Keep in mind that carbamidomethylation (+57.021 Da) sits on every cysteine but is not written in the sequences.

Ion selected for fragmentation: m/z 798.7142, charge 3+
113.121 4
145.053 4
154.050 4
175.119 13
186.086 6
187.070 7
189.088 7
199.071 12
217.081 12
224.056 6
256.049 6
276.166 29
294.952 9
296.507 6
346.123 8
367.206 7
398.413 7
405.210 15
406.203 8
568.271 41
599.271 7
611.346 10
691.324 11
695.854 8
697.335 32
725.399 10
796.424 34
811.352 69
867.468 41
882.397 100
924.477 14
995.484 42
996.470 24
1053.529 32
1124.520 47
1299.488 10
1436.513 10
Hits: {"(ac)-VKNDINAAGESEELANEYETR": "very likely, 90%"}
Mods: acetylation on the N-terminus; Monoisotopic mass: 2393.0983 Da; Explained intensity: 57%; Cleavages seen: 8 of 20; From protein: Transient receptor potential cation channel subfamily M member 8 (TRPM8, Q7Z2W7); Protein's organism: Homo sapiens; Precursor neutral mass: 2393.121 Da
Interpreted peaks: y1 at 175.119, y2 at 276.166, y3 at 405.210, y4 at 568.271, y6 at 811.352, y7 at 882.397, y8 at 995.484, y9 at 1124.520, internal NA at 186.086, internal GE at 187.070, internal ES-CO at 189.088, internal ES-H2O at 199.071, internal ES at 217.081, internal ESE at 346.123

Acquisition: Source organism: Homo sapiens. Enzyme: trypsin. The spectra were recorded with HCD fragmentation.